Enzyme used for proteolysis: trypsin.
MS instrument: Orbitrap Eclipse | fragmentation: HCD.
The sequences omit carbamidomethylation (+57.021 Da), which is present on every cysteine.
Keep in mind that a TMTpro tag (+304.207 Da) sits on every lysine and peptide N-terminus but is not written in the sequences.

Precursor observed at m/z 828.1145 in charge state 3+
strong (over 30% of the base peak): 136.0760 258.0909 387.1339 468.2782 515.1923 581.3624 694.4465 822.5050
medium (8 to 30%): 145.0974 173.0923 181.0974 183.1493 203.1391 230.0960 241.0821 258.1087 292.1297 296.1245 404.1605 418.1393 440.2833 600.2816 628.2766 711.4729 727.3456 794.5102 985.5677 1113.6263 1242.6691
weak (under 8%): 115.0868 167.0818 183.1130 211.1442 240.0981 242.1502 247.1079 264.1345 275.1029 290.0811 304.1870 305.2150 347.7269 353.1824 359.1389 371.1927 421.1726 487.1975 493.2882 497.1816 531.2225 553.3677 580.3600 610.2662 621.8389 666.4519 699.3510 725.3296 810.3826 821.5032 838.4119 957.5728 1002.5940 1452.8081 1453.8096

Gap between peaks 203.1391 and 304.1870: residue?
The spacing of 101.0479 matches threonine (T), whose residue mass is 101.0477.

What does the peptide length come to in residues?
A total of 18 residues.

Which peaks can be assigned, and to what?
y2 +AL 203.1391
y3 +T 304.1870
b1 +Y 468.2782
b2 +L 581.3624
b3 +L 694.4465
b4 +Q 822.5050
b5 +Y 985.5677
b6 +Q 1113.6263
b7 +E 1242.6691
b9 +PI 1452.8081
a1 440.2833
a2 553.3677
a3 666.4519
a4 794.5102
a5 957.5728
int(TA-CO) 145.0974
int(TA) 173.0923
int(PI-CO) 183.1493
int(PI) 211.1442
int(PC-CO) 230.0960
int(QE-H2O) 240.0981
int(LQ) 242.1502
int(PC) 258.0909
int(QE) 258.1087
int(QY-CO) 264.1345
int(CE) 290.0811
int(QY) 292.1297
int(EQL-H2O) 353.1824
int(EQL) 371.1927
int(PCE) 387.1339
int(CEQ) 418.1393
int(YQE) 421.1726
int(PCEQ) 515.1923
int(CEQL) 531.2225
int(PCEQL) 628.2766
int(PIPCEQ) 725.3296
int(PCEQLV) 727.3456
imm(Y) 136.0760
intact tag 305.2150

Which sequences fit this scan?
1) YLLQYQEPIPCEQLVTAL - very strong, 99%

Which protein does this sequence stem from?
Proteasome subunit alpha type-4 (Psma4, Q9R1P0), residues 97 to 114.

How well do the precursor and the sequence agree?
The calculated value is m/z 828.1123, and the resulting error is +2.7 ppm.

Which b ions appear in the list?
b1, b2, b3, b4, b5, b6, b7 and b9.

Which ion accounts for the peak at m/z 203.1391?
m/z 203.1391 is y2: the last 2 residues (AL), charge 1+.